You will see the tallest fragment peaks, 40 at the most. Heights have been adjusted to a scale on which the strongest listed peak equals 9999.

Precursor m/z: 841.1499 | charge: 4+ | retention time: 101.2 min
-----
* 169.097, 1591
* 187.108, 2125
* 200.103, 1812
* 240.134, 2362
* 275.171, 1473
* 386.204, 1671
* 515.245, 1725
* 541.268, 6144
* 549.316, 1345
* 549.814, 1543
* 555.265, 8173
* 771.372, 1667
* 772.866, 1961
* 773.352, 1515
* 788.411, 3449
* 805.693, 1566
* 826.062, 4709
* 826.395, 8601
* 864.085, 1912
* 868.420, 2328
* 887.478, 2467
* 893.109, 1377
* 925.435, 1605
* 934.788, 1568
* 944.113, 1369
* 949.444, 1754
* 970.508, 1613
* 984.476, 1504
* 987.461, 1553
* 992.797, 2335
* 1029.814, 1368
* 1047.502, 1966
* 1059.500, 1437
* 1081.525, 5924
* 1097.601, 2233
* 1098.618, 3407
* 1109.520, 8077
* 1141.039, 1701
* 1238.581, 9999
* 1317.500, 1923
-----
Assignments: nothing assigned
Likeliest peptide: none found
Neutral mass: 3360.570 Da

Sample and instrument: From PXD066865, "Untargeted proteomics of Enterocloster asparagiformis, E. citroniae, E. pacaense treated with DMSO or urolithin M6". Sample details: material: cell lysate; treatment: vehicle (DMSO); time: 4 h. Protease used: trypsin. Instrument: Orbitrap Fusion.